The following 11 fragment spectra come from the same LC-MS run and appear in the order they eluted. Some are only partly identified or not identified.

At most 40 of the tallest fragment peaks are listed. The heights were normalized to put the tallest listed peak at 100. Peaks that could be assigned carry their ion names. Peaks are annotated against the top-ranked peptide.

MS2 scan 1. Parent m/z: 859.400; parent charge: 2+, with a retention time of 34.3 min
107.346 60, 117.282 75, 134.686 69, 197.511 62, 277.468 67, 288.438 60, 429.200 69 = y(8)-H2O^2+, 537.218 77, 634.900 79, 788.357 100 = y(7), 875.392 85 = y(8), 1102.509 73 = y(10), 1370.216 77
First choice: QKGDWNLSPDAENSR with an M+1 precursor
How sure: 0.60

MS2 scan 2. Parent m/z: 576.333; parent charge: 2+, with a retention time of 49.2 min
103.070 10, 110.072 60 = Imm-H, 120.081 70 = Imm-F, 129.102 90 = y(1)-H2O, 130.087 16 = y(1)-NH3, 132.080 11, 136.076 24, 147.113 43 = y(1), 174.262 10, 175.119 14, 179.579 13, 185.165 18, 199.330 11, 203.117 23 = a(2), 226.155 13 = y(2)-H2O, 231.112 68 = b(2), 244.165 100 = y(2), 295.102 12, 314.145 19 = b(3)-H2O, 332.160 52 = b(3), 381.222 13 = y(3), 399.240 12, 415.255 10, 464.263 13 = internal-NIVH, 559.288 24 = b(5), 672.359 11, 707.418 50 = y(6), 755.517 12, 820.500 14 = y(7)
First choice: (+26)-FGTINIVHPK
How sure: 0.90
Matched intensity: 80%
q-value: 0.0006

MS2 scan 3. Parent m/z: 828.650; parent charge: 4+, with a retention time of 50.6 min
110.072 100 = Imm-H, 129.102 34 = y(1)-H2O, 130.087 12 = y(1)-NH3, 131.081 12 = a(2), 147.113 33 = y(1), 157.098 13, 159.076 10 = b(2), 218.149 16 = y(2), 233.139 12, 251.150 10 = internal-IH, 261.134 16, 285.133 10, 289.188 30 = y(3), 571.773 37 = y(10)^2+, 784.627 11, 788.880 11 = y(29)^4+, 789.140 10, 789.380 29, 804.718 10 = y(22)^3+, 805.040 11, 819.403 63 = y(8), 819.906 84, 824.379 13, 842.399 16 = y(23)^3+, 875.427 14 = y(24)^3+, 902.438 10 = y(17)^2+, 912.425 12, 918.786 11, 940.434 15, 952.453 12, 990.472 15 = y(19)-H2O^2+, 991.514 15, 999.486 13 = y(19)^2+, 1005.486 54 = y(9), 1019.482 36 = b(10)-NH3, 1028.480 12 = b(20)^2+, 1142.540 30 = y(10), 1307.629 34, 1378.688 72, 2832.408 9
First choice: TGPSNTEVIHNYGHGGYGLTIHWGC(cam)ALEAAK with an M+1 precursor
How sure: 0.85
Matched intensity: 60%
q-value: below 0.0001

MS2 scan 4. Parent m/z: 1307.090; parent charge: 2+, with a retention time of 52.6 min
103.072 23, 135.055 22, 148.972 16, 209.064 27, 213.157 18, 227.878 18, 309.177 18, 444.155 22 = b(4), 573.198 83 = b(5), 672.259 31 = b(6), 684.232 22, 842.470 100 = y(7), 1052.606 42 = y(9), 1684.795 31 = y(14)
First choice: (+26)-AADC(cam)EVEQWDSDEPIPAKELER
How sure: 0.40

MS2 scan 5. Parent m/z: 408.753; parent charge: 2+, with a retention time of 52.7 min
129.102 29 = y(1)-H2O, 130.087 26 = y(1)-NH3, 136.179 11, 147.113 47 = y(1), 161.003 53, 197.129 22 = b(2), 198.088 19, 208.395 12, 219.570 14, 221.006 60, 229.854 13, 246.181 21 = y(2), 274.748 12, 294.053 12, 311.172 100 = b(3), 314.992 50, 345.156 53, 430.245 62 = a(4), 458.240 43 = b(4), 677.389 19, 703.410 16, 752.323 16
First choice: (+26)-IGNFIVK
How sure: 0.90
Matched intensity: 49%
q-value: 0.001

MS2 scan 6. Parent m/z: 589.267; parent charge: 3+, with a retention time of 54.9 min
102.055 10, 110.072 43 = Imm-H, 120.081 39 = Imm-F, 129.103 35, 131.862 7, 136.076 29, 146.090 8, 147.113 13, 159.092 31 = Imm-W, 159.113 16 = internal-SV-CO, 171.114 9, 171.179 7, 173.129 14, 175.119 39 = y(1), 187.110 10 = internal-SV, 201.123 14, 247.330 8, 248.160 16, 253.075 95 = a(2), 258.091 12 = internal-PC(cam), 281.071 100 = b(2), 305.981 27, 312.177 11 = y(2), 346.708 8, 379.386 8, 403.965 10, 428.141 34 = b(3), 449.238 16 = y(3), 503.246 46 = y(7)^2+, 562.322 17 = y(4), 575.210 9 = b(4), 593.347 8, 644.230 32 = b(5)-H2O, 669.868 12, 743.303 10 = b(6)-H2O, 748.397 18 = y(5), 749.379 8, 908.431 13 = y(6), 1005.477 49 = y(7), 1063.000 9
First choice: C(pyrocam)HFFSVPC(cam)WLHHR
How sure: 0.75

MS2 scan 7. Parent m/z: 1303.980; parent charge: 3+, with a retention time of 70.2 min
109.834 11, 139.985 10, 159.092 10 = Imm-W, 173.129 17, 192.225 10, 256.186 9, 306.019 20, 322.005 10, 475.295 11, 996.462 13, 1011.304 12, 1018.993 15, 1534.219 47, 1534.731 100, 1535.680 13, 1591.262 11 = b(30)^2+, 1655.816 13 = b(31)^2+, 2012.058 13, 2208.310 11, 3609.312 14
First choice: ILGQEGDASYLASEISTWDGVIVTPSEKAYEKPPEK with an M+2 precursor
How sure: 0.25
Not ruled out: ILGQ(deam)EGDASYLASEISTWDGVIVTPSEKAYEKPPEK with an M+1 precursor 0.10
Deamidation and a 13C precursor both add about 1 Da.

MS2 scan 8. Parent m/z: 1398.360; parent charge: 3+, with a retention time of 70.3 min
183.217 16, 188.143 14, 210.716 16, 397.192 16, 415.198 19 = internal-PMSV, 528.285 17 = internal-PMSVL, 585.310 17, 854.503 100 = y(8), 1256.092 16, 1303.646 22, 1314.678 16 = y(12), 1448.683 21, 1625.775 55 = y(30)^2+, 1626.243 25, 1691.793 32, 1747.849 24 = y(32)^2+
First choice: LGIPMSVLMGANIASEVADEKFC(cam)ETTIGC(cam)KDPAQGQLLK with an M+1 precursor
How sure: 0.50
Not ruled out: LGIPMSVLMGAN(deam)IASEVADEKFC(cam)ETTIGC(cam)KDPAQGQLLK 0.05
Deamidation and a 13C precursor both add about 1 Da.

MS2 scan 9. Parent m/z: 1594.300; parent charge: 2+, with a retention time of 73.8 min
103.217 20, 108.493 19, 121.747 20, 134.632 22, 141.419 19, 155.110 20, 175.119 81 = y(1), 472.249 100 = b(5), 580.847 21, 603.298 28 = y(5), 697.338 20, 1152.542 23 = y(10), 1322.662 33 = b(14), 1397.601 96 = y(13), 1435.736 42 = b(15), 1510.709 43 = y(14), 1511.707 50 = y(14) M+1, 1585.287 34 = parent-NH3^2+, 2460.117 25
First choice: LAASEAATAISHQAIQILGGMGYVTEMPAER with an M+1 precursor
How sure: 0.85
Matched intensity: 74%
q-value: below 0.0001

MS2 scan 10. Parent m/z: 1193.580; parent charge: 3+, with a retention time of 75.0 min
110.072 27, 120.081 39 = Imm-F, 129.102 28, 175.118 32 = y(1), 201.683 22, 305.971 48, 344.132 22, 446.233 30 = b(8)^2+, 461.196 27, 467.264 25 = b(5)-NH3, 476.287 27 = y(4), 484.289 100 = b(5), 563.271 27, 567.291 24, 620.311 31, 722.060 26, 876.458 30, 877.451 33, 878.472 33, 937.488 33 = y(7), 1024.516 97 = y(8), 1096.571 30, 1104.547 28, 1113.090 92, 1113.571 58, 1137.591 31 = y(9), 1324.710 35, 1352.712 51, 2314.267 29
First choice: KGNAIPYFQM(ox)TPISTSLC(cam)WNDLSWFQSITR with an M+1 precursor
How sure: 0.40
Not ruled out: KGNAIPYFQM(ox)TPISTSLC(cam)WN(deam)DLSWFQSITR 0.05; KGNAIPYFQMTPISTSLC(cam)W(ox)NDLSWFQSITR with an M+1 precursor 0.05

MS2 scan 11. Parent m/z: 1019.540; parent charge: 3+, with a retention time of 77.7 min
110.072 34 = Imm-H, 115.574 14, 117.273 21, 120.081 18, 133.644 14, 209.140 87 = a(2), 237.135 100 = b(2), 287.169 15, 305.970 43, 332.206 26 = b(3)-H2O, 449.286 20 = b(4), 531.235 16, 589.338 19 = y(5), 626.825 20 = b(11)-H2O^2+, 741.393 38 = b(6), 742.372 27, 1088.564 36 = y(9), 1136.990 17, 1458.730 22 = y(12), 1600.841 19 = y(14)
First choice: HVLVEYPMTLSLAAAQELWELAEQKGK with an M+2 precursor
How sure: 0.90
Matched intensity: 69%
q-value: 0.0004

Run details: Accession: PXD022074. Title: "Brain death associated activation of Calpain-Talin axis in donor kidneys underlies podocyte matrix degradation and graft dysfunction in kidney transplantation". The sample originates from Homo sapiens. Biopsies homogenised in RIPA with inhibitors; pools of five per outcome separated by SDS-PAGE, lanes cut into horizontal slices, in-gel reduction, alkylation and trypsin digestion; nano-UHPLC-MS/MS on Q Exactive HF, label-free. Experimental condition: run type: fraction series; material: kidney cortex biopsy, pooled; fraction: gel slice 16. Protease for the digest: trypsin. Analysis was carried out on Q Exactive HF.